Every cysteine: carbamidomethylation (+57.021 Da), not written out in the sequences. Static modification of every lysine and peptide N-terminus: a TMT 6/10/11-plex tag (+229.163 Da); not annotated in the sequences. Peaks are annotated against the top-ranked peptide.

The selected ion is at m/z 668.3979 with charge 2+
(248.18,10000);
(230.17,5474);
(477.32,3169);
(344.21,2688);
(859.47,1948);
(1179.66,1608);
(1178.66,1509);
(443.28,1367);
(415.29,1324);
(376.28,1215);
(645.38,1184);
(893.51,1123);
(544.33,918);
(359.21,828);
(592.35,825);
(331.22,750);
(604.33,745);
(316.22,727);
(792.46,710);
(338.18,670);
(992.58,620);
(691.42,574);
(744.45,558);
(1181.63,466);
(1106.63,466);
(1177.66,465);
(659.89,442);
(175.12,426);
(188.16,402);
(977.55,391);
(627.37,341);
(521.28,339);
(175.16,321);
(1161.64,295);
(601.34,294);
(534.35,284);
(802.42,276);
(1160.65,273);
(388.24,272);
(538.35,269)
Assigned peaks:
mz,ion
230.17,intact tag
316.22,a1
344.21,b1
376.28,y1
415.29,a2
443.28,b2
477.32,y2
544.33,b3
592.35,y3
627.37,b4-H2O
645.38,b4
659.89,parent-NH3^2+
691.42,y4
744.45,b5
792.46,y5
859.47,b6
893.51,y6
992.58,y7
Interpretation: NVTTVDTK (0.99)
Modified residues: only the fixed ones
Bonds covered: 7 of 7
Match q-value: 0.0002
Taxon: Mus musculus
Neutral mass: 1334.781 Da
Order taken from the database: none

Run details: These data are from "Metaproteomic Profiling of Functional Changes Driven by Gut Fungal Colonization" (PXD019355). The sample was sourced from Mus musculus. Experimental condition: material: jejunal tissue. enzyme=trypsin. Recorded with HCD fragmentation (instrument: Orbitrap Fusion Lumos).